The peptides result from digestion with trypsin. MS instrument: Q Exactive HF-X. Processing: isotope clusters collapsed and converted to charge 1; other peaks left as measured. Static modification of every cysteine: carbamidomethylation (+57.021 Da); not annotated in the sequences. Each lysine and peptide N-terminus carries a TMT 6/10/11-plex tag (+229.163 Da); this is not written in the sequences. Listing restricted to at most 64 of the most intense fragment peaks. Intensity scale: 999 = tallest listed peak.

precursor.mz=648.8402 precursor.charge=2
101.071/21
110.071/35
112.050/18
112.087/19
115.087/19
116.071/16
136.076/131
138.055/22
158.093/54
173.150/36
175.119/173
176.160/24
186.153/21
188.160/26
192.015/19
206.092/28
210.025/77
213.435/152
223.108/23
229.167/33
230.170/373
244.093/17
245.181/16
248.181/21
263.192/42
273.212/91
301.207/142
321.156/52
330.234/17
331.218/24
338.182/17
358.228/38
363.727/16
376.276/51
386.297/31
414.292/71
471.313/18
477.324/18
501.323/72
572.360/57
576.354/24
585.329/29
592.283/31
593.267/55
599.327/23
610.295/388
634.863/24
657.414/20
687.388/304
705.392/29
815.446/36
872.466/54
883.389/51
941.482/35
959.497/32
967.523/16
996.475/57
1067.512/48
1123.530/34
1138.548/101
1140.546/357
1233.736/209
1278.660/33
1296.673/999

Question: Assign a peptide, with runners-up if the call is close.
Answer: ALSADQGSYR
Assignment confidence: very high
Runners-up: n/a

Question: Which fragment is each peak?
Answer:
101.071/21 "Imm-Q"
110.071/35 "?"
112.050/18 "?"
112.087/19 "Imm-R-NH3"
115.087/19 "?"
116.071/16 "?"
136.076/131 "Imm-Y"
138.055/22 "?"
158.093/54 "y1-NH3"
173.150/36 "?"
175.119/173 "y1"
176.160/24 "?"
186.153/21 "?"
188.160/26 "?"
192.015/19 "?"
206.092/28 "?"
210.025/77 "?"
213.435/152 "?"
223.108/23 "?"
229.167/33 "?"
230.170/373 "cleaved tag"
244.093/17 "?"
245.181/16 "?"
248.181/21 "?"
263.192/42 "?"
273.212/91 "a1"
301.207/142 "b1"
321.156/52 "y2-NH3"
330.234/17 "?"
331.218/24 "?"
338.182/17 "y2"
358.228/38 "?"
363.727/16 "?"
376.276/51 "?"
386.297/31 "a2"
414.292/71 "b2"
471.313/18 "?"
477.324/18 "?"
501.323/72 "b3"
572.360/57 "b4"
576.354/24 "?"
585.329/29 "?"
592.283/31 "y5-H2O"
593.267/55 "y5-NH3"
599.327/23 "?"
610.295/388 "y5"
634.863/24 "?"
657.414/20 "?"
687.388/304 "b5"
705.392/29 "?"
815.446/36 "b6"
872.466/54 "b7"
883.389/51 "y8"
941.482/35 "b8-H2O"
959.497/32 "b8"
967.523/16 "?"
996.475/57 "y9"
1067.512/48 "?"
1123.530/34 "?"
1138.548/101 "?"
1140.546/357 "?"
1233.736/209 "?"
1278.660/33 "?"
1296.673/999 "prec"

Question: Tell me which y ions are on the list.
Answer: y1, y2, y5, y8 and y9.